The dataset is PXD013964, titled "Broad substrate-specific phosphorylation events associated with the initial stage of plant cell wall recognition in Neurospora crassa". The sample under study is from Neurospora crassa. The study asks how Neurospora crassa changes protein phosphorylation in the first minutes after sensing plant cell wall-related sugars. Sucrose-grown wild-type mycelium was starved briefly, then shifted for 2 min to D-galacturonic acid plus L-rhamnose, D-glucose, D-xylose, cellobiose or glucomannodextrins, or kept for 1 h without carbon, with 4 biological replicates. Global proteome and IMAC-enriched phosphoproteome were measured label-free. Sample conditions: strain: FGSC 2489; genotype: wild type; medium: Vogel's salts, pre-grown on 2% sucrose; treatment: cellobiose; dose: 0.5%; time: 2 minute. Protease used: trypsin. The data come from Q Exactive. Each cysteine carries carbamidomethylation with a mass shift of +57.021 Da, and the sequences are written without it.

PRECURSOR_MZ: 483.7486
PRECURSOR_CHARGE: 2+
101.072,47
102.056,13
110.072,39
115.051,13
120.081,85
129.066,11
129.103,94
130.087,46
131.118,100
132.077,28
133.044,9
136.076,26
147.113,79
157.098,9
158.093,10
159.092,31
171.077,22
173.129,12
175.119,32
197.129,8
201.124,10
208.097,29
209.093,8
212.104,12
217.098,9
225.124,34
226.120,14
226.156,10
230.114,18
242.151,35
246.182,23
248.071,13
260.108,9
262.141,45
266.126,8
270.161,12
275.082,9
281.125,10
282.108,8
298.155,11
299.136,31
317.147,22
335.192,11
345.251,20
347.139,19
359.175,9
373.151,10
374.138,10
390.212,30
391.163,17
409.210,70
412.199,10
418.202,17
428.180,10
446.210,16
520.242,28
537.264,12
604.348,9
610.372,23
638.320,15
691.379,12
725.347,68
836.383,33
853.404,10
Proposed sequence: LQSTQFDK
Chance of being right: 99%
Elemental formula: C42H67N11O15
Calculated mass: 965.4818 Da
Backbone bonds with an ion: 7 of 7
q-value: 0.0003
From protein: Translationally-controlled tumor protein homolog (NCU06464, Q7RYV5)
Species: Neurospora crassa
Measured neutral mass: 965.483 Da
Residues whose order the peaks leave open: none
Fragment ions:
- y1, 147.113
- y2, 262.141
- y3, 409.210
- y4, 537.264
- y5, 638.320
- y6, 725.347
- y7, 853.404
- b2, 242.151
- y1-H2O, 129.103
- y1-NH3, 130.087
- y4-NH3, 520.242
- y7-NH3, 836.383
- y7-H2O^2, 418.202
- b2-NH3, 225.124
- int. QST-H2O, 299.136
- int. QST, 317.147
- int. QFD, 391.163
- immonium Q, 101.072
- immonium F, 120.081